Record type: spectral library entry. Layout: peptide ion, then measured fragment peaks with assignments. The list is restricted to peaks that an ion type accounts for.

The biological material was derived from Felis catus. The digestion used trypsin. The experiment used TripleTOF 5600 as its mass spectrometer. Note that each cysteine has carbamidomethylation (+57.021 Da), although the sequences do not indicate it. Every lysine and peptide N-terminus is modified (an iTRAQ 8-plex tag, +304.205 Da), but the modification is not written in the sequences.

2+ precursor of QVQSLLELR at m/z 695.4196
* 158.093|0.04 = y1-NH3
* 175.119|0.17 = y1
* 271.182|0.03 = y2-NH3
* 288.202|0.26 = y2
* 405.272|0.04 = a1
* 417.243|0.03 = y3
* 433.274|0.16 = b1
* 532.334|0.05 = b2
* 632.397|0.03 = a3
* 643.423|0.04 = y5
* 660.395|0.03 = b3
* 730.439|0.06 = y6
* 747.418|0.04 = b4
* 841.484|0.05 = y7-NH3
* 842.510|0.03 = b5-H2O
* 858.506|0.07 = y7
* 860.520|0.04 = b5
* 957.570|0.13 = y8
* 973.606|0.03 = b6
* 1085.610|0.26 = b7-NH3
* 1102.645|0.04 = b7
* 1389.841|1.00 = precursor
Certainty: 99%

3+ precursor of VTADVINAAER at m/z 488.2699
* 158.094|0.49 = y1-NH3
* 175.120|1.00 = y1
* 287.134|0.10 = y2-NH3
* 358.173|0.14 = y3-NH3
* 375.204|0.17 = y3
* 404.278|0.65 = b1
* 446.232|0.29 = y4
* 505.327|0.19 = b2
* 543.261|0.15 = y5-NH3
* 560.272|0.50 = y5
* 673.349|0.27 = y6
* 673.378|0.23 = b4-H2O
* 691.384|0.55 = b4
* 772.437|0.11 = y7
* 790.447|0.20 = b5
* 887.443|0.09 = y8
Certainty: 90%

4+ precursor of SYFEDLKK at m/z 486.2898
* 102.055|0.14 = imm E
* 136.077|0.65 = imm Y
* 305.211|0.42 = tag ion
* 392.243|0.45 = b1
* 451.315|1.00 = y1
* 527.319|0.14 = a2
* 537.297|0.23 = b2-H2O
* 555.319|0.12 = b2
* 702.364|0.07 = b3
* 883.610|0.12 = y2
* 946.453|0.13 = b5
* 996.706|0.08 = y3
* 1111.734|0.08 = y4
Certainty: 99%